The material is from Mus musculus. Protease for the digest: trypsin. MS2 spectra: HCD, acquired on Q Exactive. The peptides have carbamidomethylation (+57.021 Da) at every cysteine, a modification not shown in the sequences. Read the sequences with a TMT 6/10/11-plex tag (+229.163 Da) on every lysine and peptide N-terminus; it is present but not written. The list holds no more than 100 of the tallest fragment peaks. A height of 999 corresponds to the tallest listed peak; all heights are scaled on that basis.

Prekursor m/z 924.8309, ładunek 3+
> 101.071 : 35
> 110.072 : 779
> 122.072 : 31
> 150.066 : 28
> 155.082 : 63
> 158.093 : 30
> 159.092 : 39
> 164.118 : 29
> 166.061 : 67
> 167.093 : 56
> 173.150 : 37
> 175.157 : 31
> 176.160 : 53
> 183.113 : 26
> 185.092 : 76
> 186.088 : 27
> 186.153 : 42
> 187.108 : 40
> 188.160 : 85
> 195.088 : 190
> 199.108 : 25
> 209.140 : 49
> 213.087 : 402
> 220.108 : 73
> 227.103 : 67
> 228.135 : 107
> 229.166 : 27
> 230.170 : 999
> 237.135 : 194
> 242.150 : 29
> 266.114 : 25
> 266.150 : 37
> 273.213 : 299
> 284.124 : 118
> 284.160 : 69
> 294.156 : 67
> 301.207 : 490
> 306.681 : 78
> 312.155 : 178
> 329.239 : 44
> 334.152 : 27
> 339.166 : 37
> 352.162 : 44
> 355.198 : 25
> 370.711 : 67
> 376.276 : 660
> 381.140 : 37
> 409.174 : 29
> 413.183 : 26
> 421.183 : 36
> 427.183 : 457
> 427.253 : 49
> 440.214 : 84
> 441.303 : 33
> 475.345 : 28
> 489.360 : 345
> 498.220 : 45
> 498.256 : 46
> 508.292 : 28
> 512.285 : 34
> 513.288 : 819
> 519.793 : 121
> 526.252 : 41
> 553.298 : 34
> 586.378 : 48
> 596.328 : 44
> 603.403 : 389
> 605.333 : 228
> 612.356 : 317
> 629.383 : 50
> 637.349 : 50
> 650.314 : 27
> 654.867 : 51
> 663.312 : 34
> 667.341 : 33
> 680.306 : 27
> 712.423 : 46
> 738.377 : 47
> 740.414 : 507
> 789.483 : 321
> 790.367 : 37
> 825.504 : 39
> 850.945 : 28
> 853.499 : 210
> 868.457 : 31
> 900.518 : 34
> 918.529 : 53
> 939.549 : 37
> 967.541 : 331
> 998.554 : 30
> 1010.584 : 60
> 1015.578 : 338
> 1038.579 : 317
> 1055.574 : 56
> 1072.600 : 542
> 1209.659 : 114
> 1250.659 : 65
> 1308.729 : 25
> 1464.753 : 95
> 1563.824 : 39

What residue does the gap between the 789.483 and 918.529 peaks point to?
A residue mass of 129.043, that of glutamate (E), matches the observed gap of 129.046.

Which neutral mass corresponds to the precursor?
Applying (m/z − 1.00728) × 3 yields 2771.471 Da.

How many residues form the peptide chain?
Its length is 21 residues.

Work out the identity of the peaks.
{"376.28": "y1+ +K", "489.36": "y2+ +L", "603.40": "y3+ +N", "789.48": "y4+ +W", "918.53": "y5+ +E", "1015.58": "y6+ +P", "508.29": "y6++", "1072.60": "y7+ +G", "1209.66": "y8+ +H", "605.33": "y8++", "1308.73": "y9+ +V", "654.87": "y9++", "301.21": "b1+ +A", "513.29": "b3+ +PD", "612.36": "b4+ +V", "740.41": "b5+ +Q", "853.50": "b6+ +L", "967.54": "b7+ +N", "1038.58": "b8+ +A", "1250.66": "b10+ +PD", "1464.75": "b12+ +VD", "1563.82": "b13+ +V", "850.95": "b14++ +H", "586.38": "y3-NH3+", "900.52": "y5-H2O+", "998.55": "y6-NH3+", "1055.57": "y7-NH3+", "596.33": "y8-H2O++", "273.21": "a1+", "712.42": "a5+", "825.50": "a6+", "939.55": "a7+", "1010.58": "a8+", "155.08": "int. GP", "158.09": "int. NA-CO", "167.09": "int. HG-CO", "185.09": "int. PD-CO", "186.09": "int. NA", "195.09": "int. HG", "199.11": "int. PE-CO", "209.14": "int. VH-CO", "213.09": "int. PD", "227.10": "int. PE", "228.14": "int. VQ", "237.14": "int. VH", "242.15": "int. QL", "284.12": "int. APD", "294.16": "int. VHG", "312.16": "int. PDV", "352.16": "int. DVH", "413.18": "int. PEW", "421.18": "int. HGPE", "427.18": "int. PDVD", "440.21": "int. PDVQ", "526.25": "int. PDVDV", "553.30": "int. PDVQL", "663.31": "int. PDVDVH", "667.34": "int. PDVQLN", "101.07": "immonium Q", "110.07": "immonium H", "159.09": "immonium W", "230.17": "whole tag"}

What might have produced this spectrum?
APDVQLNAPDVDVHGPEWNLK
Confidence: very high, 99%

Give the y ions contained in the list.
y1, y2, y3, y4, y5, y6, y7, y8 and y9.

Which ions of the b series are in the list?
b1, b3, b4, b5, b6, b7, b8, b10, b12, b13 and b14.

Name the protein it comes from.
AHNAK nucleoprotein (Ahnak, E9Q616), residues 3181 to 3201.

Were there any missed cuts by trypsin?
No missed sites.